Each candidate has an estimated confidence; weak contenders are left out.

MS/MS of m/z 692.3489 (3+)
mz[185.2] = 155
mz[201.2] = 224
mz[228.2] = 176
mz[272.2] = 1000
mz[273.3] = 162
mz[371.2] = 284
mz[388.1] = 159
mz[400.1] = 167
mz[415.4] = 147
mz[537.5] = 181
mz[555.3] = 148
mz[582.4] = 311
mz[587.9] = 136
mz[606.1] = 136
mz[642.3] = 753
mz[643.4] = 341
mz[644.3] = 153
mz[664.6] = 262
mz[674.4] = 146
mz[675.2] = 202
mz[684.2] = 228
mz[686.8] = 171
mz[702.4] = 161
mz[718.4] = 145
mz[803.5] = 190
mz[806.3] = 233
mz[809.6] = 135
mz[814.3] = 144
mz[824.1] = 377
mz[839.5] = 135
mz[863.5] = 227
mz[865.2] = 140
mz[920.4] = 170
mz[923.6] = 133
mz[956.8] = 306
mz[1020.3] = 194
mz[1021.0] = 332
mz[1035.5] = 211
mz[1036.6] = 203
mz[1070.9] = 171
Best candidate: AVTQISVDLIDDYPASDPR
Reliability: 90%
Mods: none; Chemical formula: C90H143N23O33; Theoretical neutral mass: 2074.0219 Da; Precursor mass error: +1.4 ppm; Intensity explained: 33%; Backbone bonds with an ion: 5 of 18; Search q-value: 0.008; Protein match: Nuclear pore complex protein Nup133 (Nup133, Q8R0G9); Location: 559-577; Organism: Mus musculus; Order not shown by the fragments: A1-Q4, I5-D8, D12-Y13, P14-R19
Matched peaks: 272.2 [y2 or b3], 400.1 [b4], 582.4 [b6-18], 642.3 [y6], 643.4 [y6 13C], 814.3 [b8], 920.4 [y8], 1035.5 [y9]

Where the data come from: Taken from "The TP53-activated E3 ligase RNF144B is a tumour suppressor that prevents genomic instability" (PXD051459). This one is from Mus musculus. Sample details: material: oncogene-expressing (E1A, HRas G12V) mouse embryonic fibroblasts; genotype: Rnf144b knockdown (shRNA); medium: DMEM with 10% FBS. Enzyme used for proteolysis: trypsin. Fragmentation was carried out by HCD, with Orbitrap Eclipse as the instrument. Expect fragment mass errors of up to 0.5 m/z.